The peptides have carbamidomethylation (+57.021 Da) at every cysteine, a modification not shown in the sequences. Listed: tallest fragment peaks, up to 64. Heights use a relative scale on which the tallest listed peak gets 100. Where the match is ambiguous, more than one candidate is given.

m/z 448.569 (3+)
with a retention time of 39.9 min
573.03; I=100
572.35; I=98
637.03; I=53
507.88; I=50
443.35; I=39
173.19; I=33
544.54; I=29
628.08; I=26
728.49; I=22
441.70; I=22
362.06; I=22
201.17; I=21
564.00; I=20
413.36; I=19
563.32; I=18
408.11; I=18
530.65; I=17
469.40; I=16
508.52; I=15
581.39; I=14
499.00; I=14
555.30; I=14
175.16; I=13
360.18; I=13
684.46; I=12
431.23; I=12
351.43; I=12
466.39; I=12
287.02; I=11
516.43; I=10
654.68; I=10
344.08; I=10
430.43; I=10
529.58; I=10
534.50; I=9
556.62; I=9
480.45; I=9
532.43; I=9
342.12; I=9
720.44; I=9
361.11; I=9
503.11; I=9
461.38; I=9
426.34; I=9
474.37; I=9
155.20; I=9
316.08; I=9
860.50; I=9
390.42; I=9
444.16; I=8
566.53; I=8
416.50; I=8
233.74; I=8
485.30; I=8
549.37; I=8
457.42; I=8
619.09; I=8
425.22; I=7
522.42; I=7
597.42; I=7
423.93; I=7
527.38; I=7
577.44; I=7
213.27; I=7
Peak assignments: [(173.19, "a2"), (175.16, "y1"), (201.17, "b2"), (351.43, "y5++"), (408.11, "y6++"), (425.22, "y10+++"), (443.35, "y7++ or b8++"), (507.88, "y8++"), (572.35, "y4 or y9++"), (637.03, "y10++")]
Peptide call: AEEEALELQRR, probability 99%
Molecular formula: C55H94N18O21; Cleavages seen: 6 of 10; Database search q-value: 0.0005; Protein's organism: Pogona vitticeps; Precursor neutral mass: 1342.685 Da; Order taken from the database: E4-A5, E7-R10

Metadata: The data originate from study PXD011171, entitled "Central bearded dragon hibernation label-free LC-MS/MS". Source species: Pogona vitticeps. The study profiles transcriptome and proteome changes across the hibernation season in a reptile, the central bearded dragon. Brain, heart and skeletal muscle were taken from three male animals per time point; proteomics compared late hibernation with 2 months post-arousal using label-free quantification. The enzyme used for digestion was trypsin. Mass spectrometer used: Orbitrap Fusion Lumos. Fragment tolerance: 0.5 m/z.